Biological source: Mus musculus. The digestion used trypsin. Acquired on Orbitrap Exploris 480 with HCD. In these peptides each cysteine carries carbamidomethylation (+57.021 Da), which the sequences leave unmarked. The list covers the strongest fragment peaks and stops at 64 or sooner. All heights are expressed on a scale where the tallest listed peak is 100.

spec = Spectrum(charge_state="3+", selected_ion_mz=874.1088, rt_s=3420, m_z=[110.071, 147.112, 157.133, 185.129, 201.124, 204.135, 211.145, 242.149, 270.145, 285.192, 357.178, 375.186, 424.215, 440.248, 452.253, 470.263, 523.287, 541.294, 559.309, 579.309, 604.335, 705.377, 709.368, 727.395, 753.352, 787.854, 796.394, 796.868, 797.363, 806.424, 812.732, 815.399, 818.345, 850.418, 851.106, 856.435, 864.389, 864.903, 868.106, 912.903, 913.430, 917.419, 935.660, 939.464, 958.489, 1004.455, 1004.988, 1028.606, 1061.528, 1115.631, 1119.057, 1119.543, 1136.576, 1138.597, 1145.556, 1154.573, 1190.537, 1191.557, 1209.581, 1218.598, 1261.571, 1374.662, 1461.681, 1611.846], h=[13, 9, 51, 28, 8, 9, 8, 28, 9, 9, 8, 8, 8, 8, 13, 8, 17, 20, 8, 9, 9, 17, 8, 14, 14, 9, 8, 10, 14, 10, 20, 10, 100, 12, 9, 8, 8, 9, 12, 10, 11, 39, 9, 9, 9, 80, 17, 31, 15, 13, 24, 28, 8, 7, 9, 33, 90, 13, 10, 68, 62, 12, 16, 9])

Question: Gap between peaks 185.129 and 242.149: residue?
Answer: The residue matching the gap of 57.020 is glycine (G), residue mass 57.021.

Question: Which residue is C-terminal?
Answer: Lysine, symbol K.

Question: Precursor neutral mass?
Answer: 2619.305 Da, obtained as 3 × (m/z − 1.00728).

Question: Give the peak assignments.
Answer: 147.112 (y1 +K) | 204.135 (y2 +G) | 604.335 (y6) | 705.377 (y7 +T) | 1028.606 (y10 +PLL) | 1115.631 (y11 +S) | 1611.846 (y16) | 806.424 (y16++) | 939.464 (y18++ +EH) | 1004.988 (y19++ +M) | 1061.528 (y20++ +L) | 1119.057 (y21++ +D) | 1154.573 (y22++ +A) | 1218.598 (y24++ +GA) | 812.732 (y24+++) | 185.129 (b2 +AL) | 242.149 (b3 +G) | 753.352 (b15++) | 796.868 (b16++ +S) | 958.489 (b19++ +PLL) | 1145.556 (y22-H2O++) | 1209.581 (y24-H2O++) | 787.854 (b16-H2O++) | 157.133 (a2) | 868.106 (precursor-H2O+++) | 357.178 (internal-GELG) | 110.071 (imm(H)) | 797.363 (b16++ 13C)

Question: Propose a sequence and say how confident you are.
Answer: ALGAADLMEHHSGSQSPLLTTGELGK (0.99)
Further peaks fit a co-eluting peptide: TSVSLAWSVPEDEGGSK, charge 2, m/z 874.92; its peaks: 375.186 (b4) | 559.309 (b6) | 917.419 (y9) | 1004.455 (y10) | 1190.537 (y11) | 1261.571 (y12) | 1374.662 (y13) | 1461.681 (y14)